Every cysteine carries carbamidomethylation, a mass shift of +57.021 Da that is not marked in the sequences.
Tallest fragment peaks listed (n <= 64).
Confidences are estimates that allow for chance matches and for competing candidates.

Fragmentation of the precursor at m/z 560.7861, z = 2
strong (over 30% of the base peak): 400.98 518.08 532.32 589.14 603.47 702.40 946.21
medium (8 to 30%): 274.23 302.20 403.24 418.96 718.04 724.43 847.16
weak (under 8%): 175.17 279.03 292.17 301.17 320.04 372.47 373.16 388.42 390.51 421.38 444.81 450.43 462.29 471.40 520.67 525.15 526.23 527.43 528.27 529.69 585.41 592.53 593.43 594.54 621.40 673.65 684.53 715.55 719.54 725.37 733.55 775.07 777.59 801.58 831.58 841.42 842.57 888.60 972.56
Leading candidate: (+27.99)-GFSVVAEEVR [90%]
Modified residues: formylation on the N-terminus | Chemical formula: C49H77N13O17 | Explained intensity: 83% | Bonds covered: 7 of 9
Explained peaks:
702.40  y6+
603.47  y5+
518.08  b5+ or y9++
946.21  b9+
532.32  y4+
400.98  y7++ or b4-H2O+
589.14  b6+
418.96  b4+
847.16  b8+
403.24  y3+
274.23  y2+
302.20  b3-H2O+ or y5++
801.58  y7+
175.17  y1+
585.41  y5-H2O+
684.53  y6-H2O+
320.04  b3+

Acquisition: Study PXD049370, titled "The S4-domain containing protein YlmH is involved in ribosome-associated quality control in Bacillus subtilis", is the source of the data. The sample comes from Bacillus subtilis subsp. subtilis str. 168. Experimental condition: strain: 168; material: cells; medium: LB; extract: anti-FLAG affinity pull-down, in-gel tryptic digest. Digest: trypsin. The peptides were measured on Q Exactive Plus. Fragment m/z values are accurate only to about 0.5.